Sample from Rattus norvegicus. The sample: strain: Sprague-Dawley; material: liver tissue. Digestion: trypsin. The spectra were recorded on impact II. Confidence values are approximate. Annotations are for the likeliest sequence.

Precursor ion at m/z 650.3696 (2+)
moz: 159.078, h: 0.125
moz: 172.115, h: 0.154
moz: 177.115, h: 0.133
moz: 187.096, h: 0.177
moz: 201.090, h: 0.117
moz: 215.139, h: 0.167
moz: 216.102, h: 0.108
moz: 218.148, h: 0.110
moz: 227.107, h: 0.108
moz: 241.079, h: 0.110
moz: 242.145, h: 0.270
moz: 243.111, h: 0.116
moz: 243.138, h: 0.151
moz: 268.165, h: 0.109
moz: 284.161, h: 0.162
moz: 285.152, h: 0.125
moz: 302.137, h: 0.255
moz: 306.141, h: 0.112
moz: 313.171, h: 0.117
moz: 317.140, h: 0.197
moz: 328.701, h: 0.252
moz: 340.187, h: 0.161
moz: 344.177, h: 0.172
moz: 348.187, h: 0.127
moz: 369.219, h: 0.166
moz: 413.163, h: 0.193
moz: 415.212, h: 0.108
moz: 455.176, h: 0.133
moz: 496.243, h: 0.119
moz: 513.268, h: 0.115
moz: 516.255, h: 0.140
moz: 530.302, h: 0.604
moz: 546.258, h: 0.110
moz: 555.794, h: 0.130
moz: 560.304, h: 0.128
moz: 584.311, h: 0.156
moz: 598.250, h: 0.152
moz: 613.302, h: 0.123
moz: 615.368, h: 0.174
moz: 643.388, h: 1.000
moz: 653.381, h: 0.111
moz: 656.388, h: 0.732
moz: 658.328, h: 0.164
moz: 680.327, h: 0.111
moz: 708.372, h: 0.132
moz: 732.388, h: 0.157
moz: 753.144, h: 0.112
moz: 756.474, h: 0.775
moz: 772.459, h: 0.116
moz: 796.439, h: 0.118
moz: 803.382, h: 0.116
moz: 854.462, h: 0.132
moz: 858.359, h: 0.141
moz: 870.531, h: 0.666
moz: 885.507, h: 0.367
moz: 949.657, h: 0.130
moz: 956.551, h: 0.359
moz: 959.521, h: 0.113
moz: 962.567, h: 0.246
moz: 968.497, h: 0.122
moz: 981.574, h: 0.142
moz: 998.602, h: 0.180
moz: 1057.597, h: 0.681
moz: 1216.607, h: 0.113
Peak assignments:
| m/z | ion |
|---|---|
| 215.139 | a2+ |
| 243.138 | b2+ |
| 344.177 | b3+ |
| 415.212 | b4+ |
| 513.268 | y5-NH3+ |
| 530.302 | y5+ |
| 643.388 | y6+ |
| 756.474 | y7+ |
| 885.507 | y8+ |
| 956.551 | y9+ |
| 1057.597 | y10+ |
Leading candidate: LETAEILGANIR
Confidence: 0.90
Chemical formula: C56H98N16O19
Share of listed intensity explained: 34%
Backbone bonds with an ion: 6 of 11
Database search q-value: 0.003
Protein: Hydroxyacid-oxoacid transhydrogenase, mitochondrial (Adhfe1, Q4QQW3)
Taxon: Rattus norvegicus
Observed mass: 1298.725 Da
Cleavage: one end was not made by the enzyme
Order not fixed by the main ion series: L1-E2, G8-R12